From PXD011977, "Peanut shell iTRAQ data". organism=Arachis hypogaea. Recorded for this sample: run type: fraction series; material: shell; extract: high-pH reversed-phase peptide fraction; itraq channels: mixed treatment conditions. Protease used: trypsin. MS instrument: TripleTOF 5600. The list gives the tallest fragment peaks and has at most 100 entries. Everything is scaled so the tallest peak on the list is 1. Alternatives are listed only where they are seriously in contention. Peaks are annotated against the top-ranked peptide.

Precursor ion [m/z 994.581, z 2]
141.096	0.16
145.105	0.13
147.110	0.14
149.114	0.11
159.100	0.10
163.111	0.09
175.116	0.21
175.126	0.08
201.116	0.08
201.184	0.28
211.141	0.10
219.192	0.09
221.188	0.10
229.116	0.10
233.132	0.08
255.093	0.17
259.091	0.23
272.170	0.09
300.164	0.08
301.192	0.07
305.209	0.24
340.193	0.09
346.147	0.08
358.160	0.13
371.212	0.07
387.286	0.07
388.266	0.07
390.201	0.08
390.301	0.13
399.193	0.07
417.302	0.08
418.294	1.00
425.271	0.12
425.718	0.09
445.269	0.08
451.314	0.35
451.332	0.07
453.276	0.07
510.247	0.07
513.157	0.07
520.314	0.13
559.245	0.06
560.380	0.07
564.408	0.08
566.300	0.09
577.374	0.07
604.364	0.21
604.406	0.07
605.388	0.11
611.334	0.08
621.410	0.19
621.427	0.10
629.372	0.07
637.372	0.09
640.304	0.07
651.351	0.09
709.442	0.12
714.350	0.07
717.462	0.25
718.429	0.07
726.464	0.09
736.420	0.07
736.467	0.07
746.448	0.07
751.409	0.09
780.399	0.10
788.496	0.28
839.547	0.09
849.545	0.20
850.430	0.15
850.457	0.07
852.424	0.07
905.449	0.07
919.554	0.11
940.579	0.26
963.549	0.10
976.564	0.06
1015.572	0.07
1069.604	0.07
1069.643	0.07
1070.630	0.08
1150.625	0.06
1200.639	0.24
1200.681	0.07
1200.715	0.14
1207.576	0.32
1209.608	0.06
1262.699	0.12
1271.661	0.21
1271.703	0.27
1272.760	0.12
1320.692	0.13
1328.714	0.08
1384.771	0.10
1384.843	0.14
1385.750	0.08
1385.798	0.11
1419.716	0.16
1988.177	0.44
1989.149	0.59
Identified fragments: y1 175.116 | a1 390.301 | b1 418.294 | b2 604.364 | b3 717.462 | y6 726.464 | b4 788.496 | y7 839.547 | b5 919.554 | y8 940.579 | y9 1069.643 | y10 1200.681 | b8 1262.699 | y11 1271.703 | y12 1384.771
Candidate peptides: {"[+304.2054]-LWLAMETLPLELVR": "99%"}
Formula: C86[13C]7H154N21[15N]O23S | Explained intensity: 25% | Bonds covered: 9 of 13 | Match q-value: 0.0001 | Neutral mass: 1987.147 Da